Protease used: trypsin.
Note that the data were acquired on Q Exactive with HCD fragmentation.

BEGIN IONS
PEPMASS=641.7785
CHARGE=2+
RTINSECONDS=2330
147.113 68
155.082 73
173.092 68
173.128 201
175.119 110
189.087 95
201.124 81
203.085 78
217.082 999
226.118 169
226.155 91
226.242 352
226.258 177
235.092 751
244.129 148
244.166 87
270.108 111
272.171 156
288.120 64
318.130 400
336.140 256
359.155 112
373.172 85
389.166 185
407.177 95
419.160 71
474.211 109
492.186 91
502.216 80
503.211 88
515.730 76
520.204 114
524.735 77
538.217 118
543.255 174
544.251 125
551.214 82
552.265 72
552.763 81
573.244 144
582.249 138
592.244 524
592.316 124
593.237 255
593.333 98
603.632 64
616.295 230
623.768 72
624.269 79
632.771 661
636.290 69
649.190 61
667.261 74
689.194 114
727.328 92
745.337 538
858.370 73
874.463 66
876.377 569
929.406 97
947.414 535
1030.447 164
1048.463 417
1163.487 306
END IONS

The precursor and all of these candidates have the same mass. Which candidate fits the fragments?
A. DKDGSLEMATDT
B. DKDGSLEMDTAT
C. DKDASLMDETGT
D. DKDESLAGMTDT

A - DKDGSLEMATDT. Ion matches (b and y): 18 for A, 12 for B, 7 for C and 10 for D.

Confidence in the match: 0.99
Fragment matches: 155.082 int AT-H2O; 173.092 int AT; 173.128 int SL-CO; 201.124 int SL; 203.085 int MA; 217.082 y2-H2O; 226.118 b2-H2O; 235.092 y2; 244.129 b2; 270.108 int ATD-H2O; 288.120 int ATD; 318.130 y3-H2O; 336.140 y3; 359.155 b3; 373.172 b7^2+; 389.166 y4-H2O; 407.177 y4; 419.160 int MATD; 474.211 b9^2+; 503.211 b5; 515.730 b10-H2O^2+; 520.204 y5-H2O; 524.735 b10^2+; 538.217 y5; 573.244 b11-H2O^2+; 582.249 b11^2+; 616.295 b6; 632.771 precursor-H2O^2+; 667.261 y6; 727.328 b7-H2O; 745.337 b7; 858.370 b8-H2O; 876.377 b8; 929.406 b9-H2O; 947.414 b9; 1030.447 b10-H2O; 1048.463 b10; 1163.487 b11